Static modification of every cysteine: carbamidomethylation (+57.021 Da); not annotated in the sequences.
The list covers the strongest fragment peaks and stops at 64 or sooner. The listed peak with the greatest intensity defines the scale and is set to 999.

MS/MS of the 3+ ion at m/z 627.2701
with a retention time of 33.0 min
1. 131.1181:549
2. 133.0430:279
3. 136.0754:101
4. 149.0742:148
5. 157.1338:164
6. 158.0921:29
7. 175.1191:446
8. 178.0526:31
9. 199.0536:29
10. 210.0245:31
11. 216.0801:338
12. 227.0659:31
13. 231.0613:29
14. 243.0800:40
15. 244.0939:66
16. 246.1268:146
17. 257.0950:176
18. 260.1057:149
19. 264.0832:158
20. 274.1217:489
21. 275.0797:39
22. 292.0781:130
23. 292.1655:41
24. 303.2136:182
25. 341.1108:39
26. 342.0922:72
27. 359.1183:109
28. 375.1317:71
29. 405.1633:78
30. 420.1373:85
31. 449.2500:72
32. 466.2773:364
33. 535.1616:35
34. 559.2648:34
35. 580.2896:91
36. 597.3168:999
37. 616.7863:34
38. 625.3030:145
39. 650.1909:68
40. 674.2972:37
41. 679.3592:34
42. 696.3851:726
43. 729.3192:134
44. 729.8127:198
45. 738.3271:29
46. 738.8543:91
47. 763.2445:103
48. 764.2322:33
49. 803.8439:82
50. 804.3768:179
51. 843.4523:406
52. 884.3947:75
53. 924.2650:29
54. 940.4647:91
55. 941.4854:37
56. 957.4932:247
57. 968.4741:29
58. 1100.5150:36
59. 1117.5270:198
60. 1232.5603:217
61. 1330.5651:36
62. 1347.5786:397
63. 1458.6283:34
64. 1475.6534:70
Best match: LCMQDDCNFVMYKR
Estimated confidence: confident, 99%
Formula: C78H122N22O24S4 | Calculated monoisotopic mass: 1878.7885 Da | Precursor mass error: -0.0 ppm | Explained intensity: 74% | Bond coverage: 12 of 13 | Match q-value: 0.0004 | Protein: Mannose-specific lectin (LOC106597230, A0A1S3QW80) | Location: 57-70 | Taxon: Salmo salar | Precursor neutral mass: 1878.788 Da | Residues the ladder does not order: L1-C2
Assignments:
1. 131.1181:549 <none>
2. 133.0430:279 <imm C(cam)>
3. 136.0754:101 <imm Y>
4. 149.0742:148 <none>
5. 157.1338:164 <none>
6. 158.0921:29 <y1-NH3>
7. 175.1191:446 <y1>
8. 178.0526:31 <none>
9. 199.0536:29 <none>
10. 210.0245:31 <none>
11. 216.0801:338 <none>
12. 227.0659:31 <none>
13. 231.0613:29 <int(DD)>
14. 243.0800:40 <none>
15. 244.0939:66 <int(QD)>
16. 246.1268:146 <a2>
17. 257.0950:176 <none>
18. 260.1057:149 <int(MQ)>
19. 264.0832:158 <int(CM-CO)>
20. 274.1217:489 <b2>
21. 275.0797:39 <int(CN)>
22. 292.0781:130 <int(CM)>
23. 292.1655:41 <int(YK)>
24. 303.2136:182 <y2>
25. 341.1108:39 <none>
26. 342.0922:72 <none>
27. 359.1183:109 <int(QDD)>
28. 375.1317:71 <int(MQD)>
29. 405.1633:78 <b3>
30. 420.1373:85 <int(CMQ)>
31. 449.2500:72 <y3-NH3>
32. 466.2773:364 <y3>
33. 535.1616:35 <int(CMQD)>
34. 559.2648:34 <y8++>
35. 580.2896:91 <y4-NH3>
36. 597.3168:999 <y4>
37. 616.7863:34 <y9++>
38. 625.3030:145 <none>
39. 650.1909:68 <none>
40. 674.2972:37 <y10++>
41. 679.3592:34 <y5-NH3>
42. 696.3851:726 <y5>
43. 729.3192:134 <y11-H2O++>
44. 729.8127:198 <y11-NH3++>
45. 738.3271:29 <y11++>
46. 738.8543:91 <none>
47. 763.2445:103 <none>
48. 764.2322:33 <none>
49. 803.8439:82 <y12++>
50. 804.3768:179 <none>
51. 843.4523:406 <y6>
52. 884.3947:75 <none>
53. 924.2650:29 <none>
54. 940.4647:91 <y7-NH3>
55. 941.4854:37 <none>
56. 957.4932:247 <y7>
57. 968.4741:29 <none>
58. 1100.5150:36 <none>
59. 1117.5270:198 <y8>
60. 1232.5603:217 <y9>
61. 1330.5651:36 <y10-NH3>
62. 1347.5786:397 <y10>
63. 1458.6283:34 <y11-NH3>
64. 1475.6534:70 <y11>

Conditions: This sample is of Salmo salar origin. Sample conditions: material: skin mucus; time: 7 weeks of feeding. The peptides result from digestion with trypsin. Acquisition: HCD on Q Exactive.